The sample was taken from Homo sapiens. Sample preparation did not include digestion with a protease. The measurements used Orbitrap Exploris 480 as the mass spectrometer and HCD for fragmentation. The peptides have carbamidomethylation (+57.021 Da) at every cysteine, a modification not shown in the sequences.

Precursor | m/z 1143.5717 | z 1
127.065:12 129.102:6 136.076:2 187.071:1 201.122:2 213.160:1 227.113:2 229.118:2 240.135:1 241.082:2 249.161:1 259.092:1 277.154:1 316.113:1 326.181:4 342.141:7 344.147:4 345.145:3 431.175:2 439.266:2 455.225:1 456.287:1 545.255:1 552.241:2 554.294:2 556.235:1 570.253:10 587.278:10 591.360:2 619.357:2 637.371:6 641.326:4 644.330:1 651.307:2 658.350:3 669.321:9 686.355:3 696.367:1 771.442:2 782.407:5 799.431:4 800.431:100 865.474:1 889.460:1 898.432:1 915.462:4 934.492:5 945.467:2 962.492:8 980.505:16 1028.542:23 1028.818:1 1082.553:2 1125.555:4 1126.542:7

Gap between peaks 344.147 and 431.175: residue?
The interval measures 87.028 and matches serine (S), residue mass 87.032.

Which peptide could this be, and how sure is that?
DLDSRVLYY, probability 0.99

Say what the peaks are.
136.076 → imm Y
201.122 → a(2)
213.160 → internal-VL
229.118 → b(2)
249.161 → internal-LY-CO
277.154 → internal-LY
344.147 → b(3)
345.145 → y(2)
431.175 → b(4)
570.253 → b(5)-NH3
587.278 → b(5)
658.350 → a(6)
669.321 → b(6)-NH3
686.355 → b(6)
696.367 → y(5)-NH3
782.407 → b(7)-NH3
799.431 → b(7)
800.431 → y(6)
898.432 → y(7)-NH3
915.462 → y(7)
945.467 → b(8)-NH3
962.492 → b(8)
1028.542 → y(8)
1125.555 → precursor-H2O
1126.542 → precursor-NH3

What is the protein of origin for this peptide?
DNA (cytosine-5)-methyltransferase 1 (DNMT1, P26358), residues 916 to 924.

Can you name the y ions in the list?
y2, y6, y7 and y8.

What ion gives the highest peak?
The peak at m/z 800.431 belongs to y(6), i.e. the last 6 residues (SRVLYY), charge 1+.